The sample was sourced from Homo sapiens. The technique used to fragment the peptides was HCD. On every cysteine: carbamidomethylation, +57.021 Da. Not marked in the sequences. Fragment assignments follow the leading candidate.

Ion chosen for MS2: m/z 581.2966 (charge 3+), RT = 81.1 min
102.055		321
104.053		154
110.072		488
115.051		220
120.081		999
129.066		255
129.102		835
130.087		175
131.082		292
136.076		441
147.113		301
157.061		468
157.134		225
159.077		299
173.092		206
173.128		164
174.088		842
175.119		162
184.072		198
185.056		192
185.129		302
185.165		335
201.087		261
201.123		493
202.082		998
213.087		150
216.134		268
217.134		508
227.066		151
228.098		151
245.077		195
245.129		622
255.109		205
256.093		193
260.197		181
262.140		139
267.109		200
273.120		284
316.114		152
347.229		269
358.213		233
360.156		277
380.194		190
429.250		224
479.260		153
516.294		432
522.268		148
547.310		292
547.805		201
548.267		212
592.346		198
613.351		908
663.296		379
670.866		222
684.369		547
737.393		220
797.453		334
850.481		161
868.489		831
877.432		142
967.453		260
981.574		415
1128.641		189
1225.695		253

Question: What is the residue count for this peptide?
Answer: It contains 16 residues.

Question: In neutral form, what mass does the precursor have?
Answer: M = (m/z − 1.00728) × 3 = 1740.868 Da.

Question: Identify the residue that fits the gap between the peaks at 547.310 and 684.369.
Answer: Difference 137.059, in line with histidine (H) (residue mass 137.059).

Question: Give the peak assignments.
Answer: y2+ (260.20) | y3+ (347.23) | y5+ (547.31) | y6+ (684.37) | y7+ (797.45) | y8+ (868.49) | y9+ (981.57) | y10+ (1128.64) | y11+ (1225.70) | y11++ (613.35) | y12++ (670.87) | b2+ (202.08) | b3+ (273.12) | y8-H2O+ (850.48) | b2-H2O+ (184.07) | b2-NH3+ (185.06) | b3-H2O+ (255.11) | b3-NH3+ (256.09) | a2+ (174.09) | internal SA-CO (131.08) | internal IA-CO (157.13) | internal SA (159.08) | internal AE-CO (173.09) | internal IA (185.13) | internal AE (201.09) | internal DP (213.09) | internal SK (216.13) | internal PF-CO (217.13) | internal ED-H2O (227.07) | internal ED (245.08) | internal PF (245.13) | internal AED (316.11) | internal PFI (358.21) | internal DPF (360.16) | internal PFIA (429.25) | immonium E (102.06) | immonium H (110.07) | immonium F (120.08)

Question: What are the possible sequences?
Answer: NSAEDPFIAIHAESKL
Match probability: 99%

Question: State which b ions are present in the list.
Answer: b2 and b3.

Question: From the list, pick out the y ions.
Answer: y2, y3, y5, y6, y7, y8, y9, y10, y11 and y12.